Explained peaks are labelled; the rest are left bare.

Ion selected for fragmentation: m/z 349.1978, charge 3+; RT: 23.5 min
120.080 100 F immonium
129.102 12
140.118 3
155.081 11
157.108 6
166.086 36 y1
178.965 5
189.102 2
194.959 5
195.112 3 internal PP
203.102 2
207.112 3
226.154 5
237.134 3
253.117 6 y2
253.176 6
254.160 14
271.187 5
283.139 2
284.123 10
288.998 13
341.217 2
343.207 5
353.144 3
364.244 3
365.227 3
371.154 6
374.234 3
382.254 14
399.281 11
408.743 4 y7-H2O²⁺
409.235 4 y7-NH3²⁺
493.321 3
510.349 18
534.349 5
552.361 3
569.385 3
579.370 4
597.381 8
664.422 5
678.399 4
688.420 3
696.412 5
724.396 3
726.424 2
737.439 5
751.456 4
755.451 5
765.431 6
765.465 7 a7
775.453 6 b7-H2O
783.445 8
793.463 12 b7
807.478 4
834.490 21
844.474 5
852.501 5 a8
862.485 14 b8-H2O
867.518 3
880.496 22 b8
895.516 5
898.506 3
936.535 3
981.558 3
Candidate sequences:
1. NPPLKSRSF - outside chance
2. NPPLKRSSF - outside chance
3. PRVALQQSF - outside chance

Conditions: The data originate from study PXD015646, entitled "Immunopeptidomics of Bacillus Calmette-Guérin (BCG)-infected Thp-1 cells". Experimental condition: organism: Homo sapiens infected with Mycobacterium bovis BCG; strain: THP-1; material: macrophage-like cells (PMA-differentiated); treatment: infection with BCG-GFP; extract: HLA class I-bound peptides (W6/32 immunoprecipitation); fraction: pooled odd HPLC fractions. No protease digestion was performed before the peptides were measured. Source instrument: Orbitrap Fusion Lumos.